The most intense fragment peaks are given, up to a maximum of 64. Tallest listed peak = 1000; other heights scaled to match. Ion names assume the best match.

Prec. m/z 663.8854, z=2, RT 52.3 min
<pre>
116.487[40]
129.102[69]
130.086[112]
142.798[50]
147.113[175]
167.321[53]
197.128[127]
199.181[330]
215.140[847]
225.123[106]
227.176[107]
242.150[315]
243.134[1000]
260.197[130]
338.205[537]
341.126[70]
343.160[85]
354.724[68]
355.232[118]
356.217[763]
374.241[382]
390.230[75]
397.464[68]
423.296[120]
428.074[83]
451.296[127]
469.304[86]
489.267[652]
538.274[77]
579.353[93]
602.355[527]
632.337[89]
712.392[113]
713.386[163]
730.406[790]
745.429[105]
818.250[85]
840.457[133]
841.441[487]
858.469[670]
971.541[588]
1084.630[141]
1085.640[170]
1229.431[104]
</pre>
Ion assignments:
147.113: y1 +K
260.197: y2 +I
374.241: y3 +N
489.267: y4 +D
602.355: y5 +I
730.406: y6 +Q
858.469: y7 +Q
971.541: y8 +L
1084.630: y9 +L
243.134: b2 +EL
356.217: b3 +L
469.304: b4 +L
129.102: y1-H2O
130.086: y1-NH3
712.392: y6-H2O
713.386: y6-NH3
840.457: y7-H2O
841.441: y7-NH3
225.123: b2-H2O
338.205: b3-H2O
451.296: b4-H2O
579.353: b5-H2O
215.140: a2
199.181: internal LL-CO
227.176: internal LL
242.150: internal LQ
343.160: internal IDN
355.232: internal LLQ
1085.640: y9 M+1
Candidates:
1. ELLLQQIDNIK	confident
Modified residues: none
Precursor error: +0.6 ppm
Bond coverage: 9 of 10
From protein: Rabenosyn-5 (RBSN, Q9H1K0)
Protein positions: 737-747
Species: Homo sapiens
Measured neutral mass: 1325.756 Da
Stretches of unproven order: E1-L2

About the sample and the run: Species sampled: Homo sapiens. Acquired with HCD fragmentation.